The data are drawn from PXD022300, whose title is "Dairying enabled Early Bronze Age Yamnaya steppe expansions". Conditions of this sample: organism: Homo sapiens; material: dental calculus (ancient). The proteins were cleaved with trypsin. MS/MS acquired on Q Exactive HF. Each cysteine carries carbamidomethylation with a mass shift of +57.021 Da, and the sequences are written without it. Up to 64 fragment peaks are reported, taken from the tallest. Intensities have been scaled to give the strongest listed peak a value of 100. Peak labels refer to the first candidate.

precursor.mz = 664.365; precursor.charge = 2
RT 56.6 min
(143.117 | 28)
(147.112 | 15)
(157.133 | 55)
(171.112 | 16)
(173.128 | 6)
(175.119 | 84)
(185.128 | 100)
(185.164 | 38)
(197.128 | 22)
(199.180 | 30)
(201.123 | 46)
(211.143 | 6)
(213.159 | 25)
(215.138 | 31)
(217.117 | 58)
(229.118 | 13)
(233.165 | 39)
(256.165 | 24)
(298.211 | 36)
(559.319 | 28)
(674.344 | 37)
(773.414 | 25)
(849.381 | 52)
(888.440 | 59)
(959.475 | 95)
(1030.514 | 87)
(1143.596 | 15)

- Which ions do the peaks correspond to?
  - y1 +R, 175.119
- y5, 559.319
- y6 +D, 674.344
- y7 +V, 773.414
- y8 +D, 888.440
- y9 +A, 959.475
- y10 +A, 1030.514
- y11 +L, 1143.596
- b2 +LA, 185.128
- b3 +L, 298.211
- a2, 157.133
- ALA internal, 256.165

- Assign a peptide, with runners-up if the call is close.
  LALAADVDELAAR [99%]

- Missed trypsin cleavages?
  It has none.

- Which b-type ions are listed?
  b2 and b3.

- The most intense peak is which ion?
  m/z 185.128 corresponds to b2, i.e. the first 2 residues (LA), charge 1+.